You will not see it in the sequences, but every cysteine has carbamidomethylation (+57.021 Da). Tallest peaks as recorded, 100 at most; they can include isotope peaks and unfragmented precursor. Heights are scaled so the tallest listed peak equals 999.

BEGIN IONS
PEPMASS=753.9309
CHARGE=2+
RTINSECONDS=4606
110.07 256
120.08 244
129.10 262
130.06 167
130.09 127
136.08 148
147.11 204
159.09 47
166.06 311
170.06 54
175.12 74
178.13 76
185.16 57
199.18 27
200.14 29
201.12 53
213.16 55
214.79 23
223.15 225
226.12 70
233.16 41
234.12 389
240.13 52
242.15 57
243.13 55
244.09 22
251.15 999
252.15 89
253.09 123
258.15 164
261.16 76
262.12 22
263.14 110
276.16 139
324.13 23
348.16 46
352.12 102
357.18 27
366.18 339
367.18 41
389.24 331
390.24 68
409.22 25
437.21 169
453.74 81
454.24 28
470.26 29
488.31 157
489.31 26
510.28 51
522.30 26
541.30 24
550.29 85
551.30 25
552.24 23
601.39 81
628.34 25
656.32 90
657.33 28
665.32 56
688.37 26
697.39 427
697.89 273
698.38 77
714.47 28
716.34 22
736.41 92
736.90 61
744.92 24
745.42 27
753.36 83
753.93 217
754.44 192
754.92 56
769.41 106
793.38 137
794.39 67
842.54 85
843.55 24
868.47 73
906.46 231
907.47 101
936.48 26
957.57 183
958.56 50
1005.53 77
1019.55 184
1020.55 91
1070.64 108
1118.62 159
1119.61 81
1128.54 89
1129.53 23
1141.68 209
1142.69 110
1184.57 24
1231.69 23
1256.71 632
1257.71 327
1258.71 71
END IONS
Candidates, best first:
1. LHDALDQLLVLEK [99%]
Mods: none
Formula: C68H115N17O21
Explained intensity: 72%
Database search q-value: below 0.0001
Protein: PCI domain-containing protein (100115111, A0A7M7G9N7)
Protein positions: 39-51
Precursor neutral mass: 1505.847 Da
Order not shown by the fragments: none
Identified fragments: {"110.07": "imm. H", "129.10": "y1-H2O", "130.09": "y1-NH3", "147.11": "y1", "185.16": "int LV-CO", "213.16": "int LV", "223.15": "a2", "242.15": "int QL", "243.13": "int LE", "244.09": "int DQ", "251.15": "b2", "252.15": "b2 M+1", "253.09": "int HD", "258.15": "y2-H2O", "276.16": "y2", "324.13": "int HDA", "348.16": "b3-H2O", "357.18": "int LDQ", "366.18": "b3", "367.18": "b3 M+1", "389.24": "y3", "390.24": "y3 M+1", "409.22": "a4", "437.21": "b4", "453.74": "b8^2", "454.24": "b8^2 M+1", "470.26": "int LDQL", "488.31": "y4", "489.31": "y4 M+1", "510.28": "b9^2", "522.30": "a5", "550.29": "b5", "551.30": "b5 M+1", "601.39": "y5", "665.32": "b6", "688.37": "y12-H2O^2", "697.39": "y12^2", "697.89": "y12^2 M+1", "698.38": "y12^2 M+2", "714.47": "y6", "744.92": "p-H2O^2", "745.42": "p-NH3^2", "753.93": "p^2", "793.38": "b7", "794.39": "b7 M+1", "842.54": "y7", "843.55": "y7 M+1", "906.46": "b8", "907.47": "b8 M+1", "957.57": "y8", "1019.55": "b9", "1020.55": "b9 M+1", "1070.64": "y9", "1118.62": "b10", "1119.61": "b10 M+1", "1141.68": "y10", "1142.69": "y10 M+1", "1231.69": "b11", "1256.71": "y11", "1257.71": "y11 M+1", "1258.71": "y11 M+2"}

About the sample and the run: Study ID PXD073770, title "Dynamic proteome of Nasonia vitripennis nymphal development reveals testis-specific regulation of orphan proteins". Species of origin: Nasonia vitripennis. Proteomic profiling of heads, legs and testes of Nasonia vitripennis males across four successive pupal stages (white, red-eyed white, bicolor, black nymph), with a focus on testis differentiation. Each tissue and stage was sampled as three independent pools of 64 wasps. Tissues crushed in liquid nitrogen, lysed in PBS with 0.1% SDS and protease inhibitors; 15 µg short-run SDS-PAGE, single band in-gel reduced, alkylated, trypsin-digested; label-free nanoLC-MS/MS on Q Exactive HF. Protein digestion was performed with trypsin. Acquired on Q Exactive HF.